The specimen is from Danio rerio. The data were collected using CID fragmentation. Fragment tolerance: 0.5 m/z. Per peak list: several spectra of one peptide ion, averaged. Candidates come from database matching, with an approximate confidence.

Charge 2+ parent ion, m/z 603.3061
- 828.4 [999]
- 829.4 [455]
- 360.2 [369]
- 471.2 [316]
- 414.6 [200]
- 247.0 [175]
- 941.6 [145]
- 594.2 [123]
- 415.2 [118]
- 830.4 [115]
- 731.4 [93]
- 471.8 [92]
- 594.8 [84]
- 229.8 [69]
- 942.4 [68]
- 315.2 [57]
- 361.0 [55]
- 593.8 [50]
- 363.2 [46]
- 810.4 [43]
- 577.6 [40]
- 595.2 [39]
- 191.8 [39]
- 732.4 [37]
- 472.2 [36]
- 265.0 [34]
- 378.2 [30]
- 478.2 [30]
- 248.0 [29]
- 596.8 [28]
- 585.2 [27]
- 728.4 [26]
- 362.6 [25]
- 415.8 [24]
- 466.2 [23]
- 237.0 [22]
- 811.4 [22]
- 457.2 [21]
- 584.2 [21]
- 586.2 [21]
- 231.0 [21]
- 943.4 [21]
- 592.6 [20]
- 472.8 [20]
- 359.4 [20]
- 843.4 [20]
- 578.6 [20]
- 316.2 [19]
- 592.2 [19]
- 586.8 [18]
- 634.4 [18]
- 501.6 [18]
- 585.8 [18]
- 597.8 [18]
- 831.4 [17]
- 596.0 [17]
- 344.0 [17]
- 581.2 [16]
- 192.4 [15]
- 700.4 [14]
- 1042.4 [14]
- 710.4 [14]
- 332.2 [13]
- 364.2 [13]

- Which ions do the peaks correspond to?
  {"y3": 363.2, "y4": 478.2, "y7": 731.4, "y8": 828.4, "y8^2": 414.6, "y9": 941.6, "y9^2": 471.2, "b3": 378.2, "b7": 728.4, "y8-H2O": 810.4, "b2-H2O": 247.0, "b3-H2O": 360.2, "b4-H2O": 457.2, "precursor-H2O^2": 594.2, "y3 iso1": 364.2, "y7 iso1": 732.4, "y8 iso1": 829.4, "y9 iso1": 942.4}

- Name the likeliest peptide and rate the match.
  YTLPPGVDSEK
ID confidence: 0.99

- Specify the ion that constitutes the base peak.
  The peak at m/z 828.4 is assigned to y8, which represents the last 8 residues (PPGVDSEK), charge 1+.

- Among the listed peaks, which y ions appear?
  y3, y4, y7, y8 and y9.